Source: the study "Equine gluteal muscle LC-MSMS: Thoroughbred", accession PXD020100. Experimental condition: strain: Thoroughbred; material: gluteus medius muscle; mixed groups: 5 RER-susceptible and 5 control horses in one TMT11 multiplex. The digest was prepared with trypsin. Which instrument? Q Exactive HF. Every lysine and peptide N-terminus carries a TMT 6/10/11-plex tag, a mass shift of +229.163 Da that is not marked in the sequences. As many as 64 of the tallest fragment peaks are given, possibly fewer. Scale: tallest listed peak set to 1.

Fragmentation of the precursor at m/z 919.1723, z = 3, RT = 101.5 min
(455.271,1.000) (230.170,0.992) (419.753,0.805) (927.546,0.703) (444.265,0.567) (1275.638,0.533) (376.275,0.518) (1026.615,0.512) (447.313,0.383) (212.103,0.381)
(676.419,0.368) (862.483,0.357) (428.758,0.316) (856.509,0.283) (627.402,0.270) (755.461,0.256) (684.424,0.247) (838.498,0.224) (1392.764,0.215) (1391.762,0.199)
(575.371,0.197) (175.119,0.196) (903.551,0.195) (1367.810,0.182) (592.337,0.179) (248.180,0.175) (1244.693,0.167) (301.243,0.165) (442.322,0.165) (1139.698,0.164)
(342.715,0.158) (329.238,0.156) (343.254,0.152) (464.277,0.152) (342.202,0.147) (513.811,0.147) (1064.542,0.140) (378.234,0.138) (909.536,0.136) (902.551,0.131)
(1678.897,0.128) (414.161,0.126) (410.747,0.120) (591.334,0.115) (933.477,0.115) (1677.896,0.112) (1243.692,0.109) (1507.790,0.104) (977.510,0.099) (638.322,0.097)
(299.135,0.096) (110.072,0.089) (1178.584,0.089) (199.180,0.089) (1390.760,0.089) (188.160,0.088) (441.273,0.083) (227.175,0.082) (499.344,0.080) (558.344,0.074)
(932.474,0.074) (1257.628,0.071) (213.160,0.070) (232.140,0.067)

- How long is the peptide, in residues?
  23 amino acid residues.

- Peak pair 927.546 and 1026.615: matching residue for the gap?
  The match is valine (V): gap 99.069, residue mass 99.068.

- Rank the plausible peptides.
  LVGQGATAVLLDLPNSDGETQAK (confident, 99%)

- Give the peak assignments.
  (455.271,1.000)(?) (230.170,0.992)(whole tag) (419.753,0.805)(?) (927.546,0.703)(b8) (444.265,0.567)(?) (1275.638,0.533)(y10) (376.275,0.518)(y1) (1026.615,0.512)(b9) (447.313,0.383)(y2) (212.103,0.381)(internal-PN)
(676.419,0.368)(y4) (862.483,0.357)(y6) (428.758,0.316)(?) (856.509,0.283)(b7) (627.402,0.270)(b4) (755.461,0.256)(b6) (684.424,0.247)(b5) (838.498,0.224)(b7-H2O) (1392.764,0.215)(?) (1391.762,0.199)(?)
(575.371,0.197)(y3) (175.119,0.196)(?) (903.551,0.195)(?) (1367.810,0.182)(b12) (592.337,0.179)(?) (248.180,0.175)(?) (1244.693,0.167)(?) (301.243,0.165)(?) (442.322,0.165)(b2) (1139.698,0.164)(b10)
(342.715,0.158)(?) (329.238,0.156)(?) (343.254,0.152)(b1) (464.277,0.152)(?) (342.202,0.147)(internal-LLD) (513.811,0.147)(?) (1064.542,0.140)(y8) (378.234,0.138)(?) (909.536,0.136)(b8-H2O) (902.551,0.131)(?)
(1678.897,0.128)(?) (414.161,0.126)(internal-PNSD) (410.747,0.120)(?) (591.334,0.115)(?) (933.477,0.115)(?) (1677.896,0.112)(?) (1243.692,0.109)(?) (1507.790,0.104)(?) (977.510,0.099)(y7) (638.322,0.097)(y10++)
(299.135,0.096)(internal-PNS) (110.072,0.089)(?) (1178.584,0.089)(y9) (199.180,0.089)(internal-LL-CO) (1390.760,0.089)(?) (188.160,0.088)(?) (441.273,0.083)(internal-VLLD) (227.175,0.082)(internal-LL) (499.344,0.080)(b3) (558.344,0.074)(y3-NH3)
(932.474,0.074)(?) (1257.628,0.071)(y10-H2O) (213.160,0.070)(internal-VL) (232.140,0.067)(?)

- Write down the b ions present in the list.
  b1, b2, b3, b4, b5, b6, b7, b8, b9, b10 and b12.

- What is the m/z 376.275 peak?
  The peak at m/z 376.275 is the ion y1, which here means the last residue (K), charge 1+.

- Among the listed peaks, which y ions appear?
  y1, y2, y3, y4, y6, y7, y8, y9 and y10.

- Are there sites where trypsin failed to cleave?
  There are none.